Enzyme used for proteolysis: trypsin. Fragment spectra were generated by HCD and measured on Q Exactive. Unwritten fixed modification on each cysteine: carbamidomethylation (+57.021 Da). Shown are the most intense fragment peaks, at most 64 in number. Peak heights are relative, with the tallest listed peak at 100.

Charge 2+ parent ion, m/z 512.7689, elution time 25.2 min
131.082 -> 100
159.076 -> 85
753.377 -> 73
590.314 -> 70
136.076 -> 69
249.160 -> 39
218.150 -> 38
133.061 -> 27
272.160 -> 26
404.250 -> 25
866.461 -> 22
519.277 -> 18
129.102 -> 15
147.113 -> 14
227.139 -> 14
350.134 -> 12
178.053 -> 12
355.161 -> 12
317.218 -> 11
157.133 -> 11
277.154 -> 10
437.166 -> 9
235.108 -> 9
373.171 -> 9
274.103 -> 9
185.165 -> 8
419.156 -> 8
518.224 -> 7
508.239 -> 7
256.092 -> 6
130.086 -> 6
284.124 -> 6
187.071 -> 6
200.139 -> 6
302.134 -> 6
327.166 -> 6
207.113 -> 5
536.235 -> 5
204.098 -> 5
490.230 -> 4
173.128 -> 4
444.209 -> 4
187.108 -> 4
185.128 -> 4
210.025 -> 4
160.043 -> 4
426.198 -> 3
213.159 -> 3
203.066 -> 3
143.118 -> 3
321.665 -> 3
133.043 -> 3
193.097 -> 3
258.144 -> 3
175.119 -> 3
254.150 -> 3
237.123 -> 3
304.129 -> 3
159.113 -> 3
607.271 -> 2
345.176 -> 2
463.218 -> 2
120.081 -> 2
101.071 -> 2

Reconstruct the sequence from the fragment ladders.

Since the precursor at m/z 512.7689 has charge 2+, its neutral mass is 1023.523 Da.

The y series is read from the C-terminus and starts from water plus a proton (19.018):
y1 147.113: +128.095 = K
y2 218.150: +71.037 = A
y3 317.218: +99.068 = V
y4 404.250: +87.032 = S
y5 519.277: +115.027 = D
y6 590.314: +71.037 = A
y7 753.377: +163.063 = Y
y8 866.461: +113.084 = L/I
The gap from the last y ion to the whole peptide (MH+) is 158.07, which corresponds to a gap that could be A + S, or G + T

b series | from N-terminus | start H+ (1.007):
b2 159.076: +158.069 = a gap that could be A + S, or G + T
b3 272.160: +113.084 = L/I

Combined: <158.069>LYADSVAK. These steps give only the mass of each gap. Leu and Ile weigh the same, so both are written L.

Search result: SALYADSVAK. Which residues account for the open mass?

SA accounts for the 158.069 gap (calc. 158.069).
Peptide mass: 1023.524 Da (calculated).

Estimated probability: 99%
Marked peaks:
y1-H2O+	129.102
y1-NH3+	130.086
a2+	131.082
Y immonium	136.076
y1+	147.113
int AL-CO	157.133
b2+	159.076
int SV-CO	159.113
int AL	185.128
int AD	187.071
int SV	187.108
y2-H2O+	200.139
int DS	203.066
int YA-CO	207.113
y2+	218.150
int YA	235.108
int LY-CO	249.160
b3-H2O+	254.150
int ADS-H2O	256.092
int SVA	258.144
b3+	272.160
int ADS	274.103
int LY	277.154
int DSV-H2O	284.124
int DSV	302.134
y3+	317.218
int YAD	350.134
int ADSV	373.171
y4+	404.250
int YADS	437.166
int LYAD	463.218
y5+	519.277
y6+	590.314
y7+	753.377
y8+	866.461